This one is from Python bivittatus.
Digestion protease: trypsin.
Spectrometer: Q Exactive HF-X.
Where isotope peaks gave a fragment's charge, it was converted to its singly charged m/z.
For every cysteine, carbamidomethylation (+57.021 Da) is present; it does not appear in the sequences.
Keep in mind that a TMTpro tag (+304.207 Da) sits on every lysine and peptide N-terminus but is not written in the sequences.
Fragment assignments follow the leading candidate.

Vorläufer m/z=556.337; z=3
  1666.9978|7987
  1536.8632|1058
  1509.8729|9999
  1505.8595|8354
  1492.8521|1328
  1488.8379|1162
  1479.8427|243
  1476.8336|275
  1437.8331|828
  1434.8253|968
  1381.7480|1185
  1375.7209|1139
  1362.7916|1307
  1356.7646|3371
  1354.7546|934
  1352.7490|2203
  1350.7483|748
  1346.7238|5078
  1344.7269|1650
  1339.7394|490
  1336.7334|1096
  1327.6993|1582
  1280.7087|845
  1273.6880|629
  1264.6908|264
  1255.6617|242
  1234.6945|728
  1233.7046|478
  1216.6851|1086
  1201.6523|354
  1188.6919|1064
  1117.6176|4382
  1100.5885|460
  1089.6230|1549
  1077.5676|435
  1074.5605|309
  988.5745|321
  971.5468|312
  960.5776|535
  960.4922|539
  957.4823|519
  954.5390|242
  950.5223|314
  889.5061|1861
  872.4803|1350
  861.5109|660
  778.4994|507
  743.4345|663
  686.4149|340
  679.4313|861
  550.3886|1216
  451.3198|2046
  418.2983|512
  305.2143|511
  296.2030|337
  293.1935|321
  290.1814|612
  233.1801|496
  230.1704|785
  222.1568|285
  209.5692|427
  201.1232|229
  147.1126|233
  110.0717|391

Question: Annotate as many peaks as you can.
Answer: 305.2143 [cleaved tag], 418.2983 [b1], 451.3198 [y1], 550.3886 [y2], 679.4313 [y3], 686.4149 [b3-NH3], 743.4345 [b4-NH3], 778.4994 [y4], 861.5109 [a5], 872.4803 [b5-NH3], 889.5061 [b5], 960.5776 [a6], 971.5468 [b6-NH3], 988.5745 [b6], 1089.6230 [a7], 1100.5885 [b7-NH3], 1117.6176 [b7], 1188.6919 [a8], 1216.6851 [b8], 1666.9978 [p]

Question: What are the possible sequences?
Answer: IREGEVEVK - almost certain

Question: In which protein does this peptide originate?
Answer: Caveolae-associated protein 1 (CAVIN1, A0A9F2QXB4), residues 315 to 323.

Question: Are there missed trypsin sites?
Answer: Count: 1. Location: after R2.

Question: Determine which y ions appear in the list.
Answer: y1, y2, y3 and y4.